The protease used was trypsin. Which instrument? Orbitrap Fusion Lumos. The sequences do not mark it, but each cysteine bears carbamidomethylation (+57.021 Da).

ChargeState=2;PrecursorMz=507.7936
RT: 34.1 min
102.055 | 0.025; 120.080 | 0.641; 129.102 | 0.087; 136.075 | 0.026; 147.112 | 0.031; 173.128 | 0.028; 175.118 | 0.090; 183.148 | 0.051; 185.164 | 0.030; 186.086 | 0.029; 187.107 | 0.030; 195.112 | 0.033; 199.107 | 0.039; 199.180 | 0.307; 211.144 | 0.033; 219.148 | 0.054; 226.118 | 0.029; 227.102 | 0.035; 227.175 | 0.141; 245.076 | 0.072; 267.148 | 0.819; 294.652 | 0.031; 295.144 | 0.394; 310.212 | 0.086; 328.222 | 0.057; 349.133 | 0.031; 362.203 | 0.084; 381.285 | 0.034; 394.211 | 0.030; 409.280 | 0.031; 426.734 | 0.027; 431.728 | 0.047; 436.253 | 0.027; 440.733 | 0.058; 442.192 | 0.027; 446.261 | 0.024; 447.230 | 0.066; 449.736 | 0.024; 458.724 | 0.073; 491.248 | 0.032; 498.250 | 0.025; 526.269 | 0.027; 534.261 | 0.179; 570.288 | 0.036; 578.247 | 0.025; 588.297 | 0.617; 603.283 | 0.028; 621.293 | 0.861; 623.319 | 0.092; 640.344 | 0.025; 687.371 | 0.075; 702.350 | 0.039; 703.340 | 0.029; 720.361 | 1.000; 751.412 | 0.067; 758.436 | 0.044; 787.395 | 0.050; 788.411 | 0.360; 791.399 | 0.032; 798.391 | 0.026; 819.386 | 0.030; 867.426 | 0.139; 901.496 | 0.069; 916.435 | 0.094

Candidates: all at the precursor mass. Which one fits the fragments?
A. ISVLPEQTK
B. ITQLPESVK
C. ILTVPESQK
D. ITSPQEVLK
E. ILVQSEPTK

Candidate C, ILTVPESQK. In terms of matched b and y ions, the counts are 2 for A, 2 for B, 10 for C, 2 for D and 4 for E.

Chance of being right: 99%
Annotation: y1 = 147.112; y3 = 362.203; y4 = 491.248; y5 = 588.297; y5++ = 294.652; y6 = 687.371; y7 = 788.411; y8 = 901.496; b2 = 227.175; b3 = 328.222; y1-H2O = 129.102; y5-H2O = 570.288; b3-H2O = 310.212; b4-H2O = 409.280; a2 = 199.180; int PESQ = 442.192; imm E = 102.055